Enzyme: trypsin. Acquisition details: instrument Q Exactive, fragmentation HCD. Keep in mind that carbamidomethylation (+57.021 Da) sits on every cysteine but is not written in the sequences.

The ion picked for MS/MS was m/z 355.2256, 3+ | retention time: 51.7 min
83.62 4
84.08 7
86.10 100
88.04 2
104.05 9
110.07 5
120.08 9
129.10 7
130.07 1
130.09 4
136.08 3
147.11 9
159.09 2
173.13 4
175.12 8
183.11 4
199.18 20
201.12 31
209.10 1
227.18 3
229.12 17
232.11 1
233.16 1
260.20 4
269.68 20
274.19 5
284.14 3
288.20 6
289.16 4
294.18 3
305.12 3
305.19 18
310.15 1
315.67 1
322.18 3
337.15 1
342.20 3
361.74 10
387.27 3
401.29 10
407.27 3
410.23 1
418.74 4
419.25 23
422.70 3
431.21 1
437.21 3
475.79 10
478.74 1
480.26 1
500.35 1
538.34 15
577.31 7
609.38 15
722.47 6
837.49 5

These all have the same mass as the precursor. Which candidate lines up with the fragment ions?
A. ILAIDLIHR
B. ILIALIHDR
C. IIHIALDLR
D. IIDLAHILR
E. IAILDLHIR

D, namely IIDLAHILR. The counts of b and y ions that match are 7 for A, 5 for B, 7 for C, 14 for D and 5 for E.

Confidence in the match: 99%
Annotated peaks: 86.10 is imm(L/I), 88.04 is imm(D), 110.07 is imm(H), 175.12 is y1, 199.18 is a2, 201.12 is internal ID-CO, 209.10 is internal AH, 227.18 is b2, 229.12 is internal ID, 269.68 is y4++, 288.20 is y2, 305.19 is y5++, 322.18 is internal LAH, 342.20 is b3, 361.74 is y6++, 401.29 is y3, 419.25 is y7++, 437.21 is internal DLAH, 475.79 is y8++, 538.34 is y4, 609.38 is y5, 722.47 is y6, 837.49 is y7